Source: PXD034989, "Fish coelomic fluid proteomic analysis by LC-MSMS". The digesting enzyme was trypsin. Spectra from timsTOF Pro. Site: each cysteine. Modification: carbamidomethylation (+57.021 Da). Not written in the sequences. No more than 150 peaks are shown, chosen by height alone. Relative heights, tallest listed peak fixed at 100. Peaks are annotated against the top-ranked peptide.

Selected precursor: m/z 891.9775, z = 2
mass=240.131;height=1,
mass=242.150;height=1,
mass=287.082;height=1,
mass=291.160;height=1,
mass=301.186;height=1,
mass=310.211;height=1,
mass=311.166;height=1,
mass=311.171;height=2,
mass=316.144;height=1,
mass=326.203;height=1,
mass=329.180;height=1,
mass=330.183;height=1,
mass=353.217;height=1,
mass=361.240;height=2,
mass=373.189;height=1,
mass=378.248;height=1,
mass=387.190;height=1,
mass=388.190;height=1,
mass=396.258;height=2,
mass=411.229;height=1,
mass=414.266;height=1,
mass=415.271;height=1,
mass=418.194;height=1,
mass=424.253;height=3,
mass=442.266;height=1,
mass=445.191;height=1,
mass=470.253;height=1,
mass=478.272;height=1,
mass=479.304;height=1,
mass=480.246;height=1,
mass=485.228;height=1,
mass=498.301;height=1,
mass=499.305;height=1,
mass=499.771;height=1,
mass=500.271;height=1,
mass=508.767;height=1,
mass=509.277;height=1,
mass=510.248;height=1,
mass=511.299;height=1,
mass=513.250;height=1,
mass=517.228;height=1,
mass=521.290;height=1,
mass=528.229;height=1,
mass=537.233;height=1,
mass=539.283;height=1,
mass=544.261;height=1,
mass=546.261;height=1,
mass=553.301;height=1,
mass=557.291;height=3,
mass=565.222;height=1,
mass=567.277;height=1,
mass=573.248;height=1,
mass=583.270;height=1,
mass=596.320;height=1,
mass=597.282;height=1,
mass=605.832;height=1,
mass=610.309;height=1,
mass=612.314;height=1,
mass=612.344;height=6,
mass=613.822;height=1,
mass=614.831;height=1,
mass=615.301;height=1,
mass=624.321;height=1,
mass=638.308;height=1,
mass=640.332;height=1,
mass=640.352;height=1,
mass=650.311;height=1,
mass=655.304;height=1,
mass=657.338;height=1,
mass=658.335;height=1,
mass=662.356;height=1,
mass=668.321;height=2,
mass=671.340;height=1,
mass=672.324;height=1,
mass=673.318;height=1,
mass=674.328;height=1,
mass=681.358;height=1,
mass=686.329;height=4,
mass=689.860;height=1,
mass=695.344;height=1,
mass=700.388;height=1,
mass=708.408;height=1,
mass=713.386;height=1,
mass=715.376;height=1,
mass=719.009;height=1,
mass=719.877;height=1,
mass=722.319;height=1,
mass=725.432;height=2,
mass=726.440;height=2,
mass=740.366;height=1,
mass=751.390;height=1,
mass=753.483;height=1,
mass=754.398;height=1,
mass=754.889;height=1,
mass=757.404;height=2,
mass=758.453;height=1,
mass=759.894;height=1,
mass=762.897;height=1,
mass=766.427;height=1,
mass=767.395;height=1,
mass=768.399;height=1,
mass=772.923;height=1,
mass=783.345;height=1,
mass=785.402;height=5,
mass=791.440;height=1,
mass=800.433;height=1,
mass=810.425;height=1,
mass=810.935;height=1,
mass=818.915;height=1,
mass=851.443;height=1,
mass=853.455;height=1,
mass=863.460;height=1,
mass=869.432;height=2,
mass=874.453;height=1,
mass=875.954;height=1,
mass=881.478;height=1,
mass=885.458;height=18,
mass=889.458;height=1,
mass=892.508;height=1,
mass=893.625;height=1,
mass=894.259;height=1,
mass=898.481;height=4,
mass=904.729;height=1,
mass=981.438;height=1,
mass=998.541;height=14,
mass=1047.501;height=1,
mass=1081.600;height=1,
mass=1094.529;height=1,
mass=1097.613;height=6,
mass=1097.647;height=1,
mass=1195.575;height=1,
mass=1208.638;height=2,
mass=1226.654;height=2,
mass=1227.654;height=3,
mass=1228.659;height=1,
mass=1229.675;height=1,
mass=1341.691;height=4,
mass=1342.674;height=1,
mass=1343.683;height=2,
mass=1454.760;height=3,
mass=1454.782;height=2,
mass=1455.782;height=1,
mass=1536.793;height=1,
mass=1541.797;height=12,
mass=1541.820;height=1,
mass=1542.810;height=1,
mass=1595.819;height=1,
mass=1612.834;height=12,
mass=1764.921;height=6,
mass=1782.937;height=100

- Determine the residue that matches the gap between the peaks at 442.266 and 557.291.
  Here the gap is 115.025, a match for aspartate (D) with its residue mass of 115.027.

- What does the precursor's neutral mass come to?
  Applying (m/z − 1.00728) × 2 yields 1781.940 Da.

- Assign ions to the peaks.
  361.240  y3 +ITK
498.301  y4 +H
612.344  y5 +N
725.432  y6 +L
885.458  y7 +C
998.541  y8 +I
499.771  y8++
1097.613  y9 +V
1226.654  y10 +E
613.822  y10++
1341.691  y11 +D
671.340  y11++
1454.760  y12 +L
1541.797  y13 +S
1612.834  y14 +A
863.460  y15++ +L
242.150  b3 +GLA
329.180  b4 +S
442.266  b5 +L
557.291  b6 +D
686.329  b7 +E
785.402  b8 +V
898.481  b9 +I
768.399  b14++
818.915  b15++ +T
708.408  y6-NH3
1208.638  y10-H2O
762.897  y13-NH3++
1595.819  y14-NH3
311.171  b4-H2O
424.253  b5-H2O
539.283  b6-H2O
668.321  b7-H2O
767.395  b8-H2O
301.186  a4
658.335  a7
757.404  a8
1782.937  p
373.189  int VIC
445.191  int SLDE
478.272  int LNHI
499.305  y4 iso1
726.440  y6 iso1
1227.654  y10 iso1
1228.659  y10 iso2
1542.810  y13 iso1

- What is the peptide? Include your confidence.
  GLASLDEVICLNHITK - very strong